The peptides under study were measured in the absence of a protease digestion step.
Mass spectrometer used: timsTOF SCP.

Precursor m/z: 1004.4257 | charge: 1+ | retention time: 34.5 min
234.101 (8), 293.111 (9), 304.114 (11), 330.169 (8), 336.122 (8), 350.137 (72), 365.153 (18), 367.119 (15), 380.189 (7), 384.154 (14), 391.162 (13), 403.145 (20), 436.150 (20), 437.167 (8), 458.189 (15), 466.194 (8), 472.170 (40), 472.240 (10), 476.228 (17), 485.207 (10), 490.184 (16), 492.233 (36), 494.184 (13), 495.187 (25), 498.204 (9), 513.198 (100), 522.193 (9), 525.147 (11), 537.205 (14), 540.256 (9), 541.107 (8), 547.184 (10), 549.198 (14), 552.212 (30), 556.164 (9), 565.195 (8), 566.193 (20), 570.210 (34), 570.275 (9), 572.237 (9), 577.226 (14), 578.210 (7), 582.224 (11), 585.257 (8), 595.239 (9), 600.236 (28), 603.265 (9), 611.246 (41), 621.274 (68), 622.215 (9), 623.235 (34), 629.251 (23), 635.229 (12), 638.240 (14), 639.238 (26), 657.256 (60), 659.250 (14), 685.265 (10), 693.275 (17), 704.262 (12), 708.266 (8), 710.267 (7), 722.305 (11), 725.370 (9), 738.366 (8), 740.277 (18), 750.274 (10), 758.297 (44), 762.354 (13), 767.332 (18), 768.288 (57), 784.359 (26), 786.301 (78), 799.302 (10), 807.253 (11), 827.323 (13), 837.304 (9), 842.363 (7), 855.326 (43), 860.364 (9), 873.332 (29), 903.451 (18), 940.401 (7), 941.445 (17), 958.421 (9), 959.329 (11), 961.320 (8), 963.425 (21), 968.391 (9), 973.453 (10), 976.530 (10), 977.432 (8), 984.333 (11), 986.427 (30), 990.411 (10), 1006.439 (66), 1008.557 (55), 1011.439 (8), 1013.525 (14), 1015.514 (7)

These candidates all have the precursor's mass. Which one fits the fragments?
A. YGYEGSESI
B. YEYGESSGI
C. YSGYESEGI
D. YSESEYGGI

A, namely YGYEGSESI. Matched b and y ions: 9 for A, 4 for B, 2 for C and 1 for D.

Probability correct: 99%
Assignments: 304.114 = internal SES; 330.169 = y3-H2O; 350.137 = internal GYE; 384.154 = b3; 403.145 = internal EGSE; 437.167 = internal YEGS; 485.207 = a4; 492.233 = y5; 495.187 = b4-H2O; 513.198 = b4; 552.212 = b5-H2O; 570.210 = b5; 603.265 = y6-H2O; 621.274 = y6; 629.251 = a6; 639.238 = b6-H2O; 657.256 = b6; 758.297 = a7; 768.288 = b7-H2O; 784.359 = y7; 786.301 = b7; 855.326 = b8-H2O; 873.332 = b8; 986.427 = p-H2O